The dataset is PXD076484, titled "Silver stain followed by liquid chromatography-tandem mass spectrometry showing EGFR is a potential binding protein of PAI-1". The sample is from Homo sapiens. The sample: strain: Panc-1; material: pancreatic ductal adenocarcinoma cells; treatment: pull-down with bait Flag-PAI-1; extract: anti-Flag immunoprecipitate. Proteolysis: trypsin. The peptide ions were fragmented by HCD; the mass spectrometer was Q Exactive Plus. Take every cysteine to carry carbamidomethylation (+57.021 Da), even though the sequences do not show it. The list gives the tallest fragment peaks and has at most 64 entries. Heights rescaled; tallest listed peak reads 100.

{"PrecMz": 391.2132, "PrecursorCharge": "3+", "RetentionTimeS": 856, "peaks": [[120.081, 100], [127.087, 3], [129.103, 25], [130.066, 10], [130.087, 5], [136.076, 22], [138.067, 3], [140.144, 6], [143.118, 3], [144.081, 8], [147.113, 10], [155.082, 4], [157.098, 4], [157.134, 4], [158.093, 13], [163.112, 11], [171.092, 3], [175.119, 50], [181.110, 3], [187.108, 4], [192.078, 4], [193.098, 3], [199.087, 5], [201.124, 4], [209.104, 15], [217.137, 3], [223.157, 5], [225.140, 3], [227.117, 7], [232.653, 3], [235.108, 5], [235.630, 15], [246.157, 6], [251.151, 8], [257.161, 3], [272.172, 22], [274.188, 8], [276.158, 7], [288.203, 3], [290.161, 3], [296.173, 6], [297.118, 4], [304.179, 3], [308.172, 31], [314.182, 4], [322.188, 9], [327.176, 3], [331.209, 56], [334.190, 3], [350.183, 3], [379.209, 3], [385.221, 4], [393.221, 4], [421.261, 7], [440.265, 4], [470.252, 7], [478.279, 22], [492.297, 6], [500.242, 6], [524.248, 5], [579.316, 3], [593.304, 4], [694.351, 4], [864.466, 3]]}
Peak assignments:
- y_1 +R, 175.119
- y_2 +V, 274.188
- y_3 +G, 331.209
- y_4 +F, 478.279
- y_5 +D, 593.304
- y_8 +LAS, 864.466
- b_3 +VAH, 308.172
- b_4 +L, 421.261
- b_5 +A, 492.297
- b_6 +S, 579.316
- b_6(2+), 290.161
- b_7 +D, 694.351
- y_1-NH3, 158.093
- y_2-NH3, 257.161
- y_3-NH3, 314.182
- a_2, 143.118
- GV-CO internal, 129.103
- GV internal, 157.098
- AH-CO internal, 181.110
- AH internal, 209.104
- HL-CO internal, 223.157
- HL internal, 251.151
- AHL internal, 322.188
- imm F, 120.081
Sequences that fit: {"VAHLASDFGVR": "99%"}
Elemental formula: C52H82N16O15; Protein match: Plasminogen activator inhibitor 1 (SERPINE1, P05121); Location: 31-41; Measured neutral mass: 1170.618 Da; Peptide ends: one end was not made by the enzyme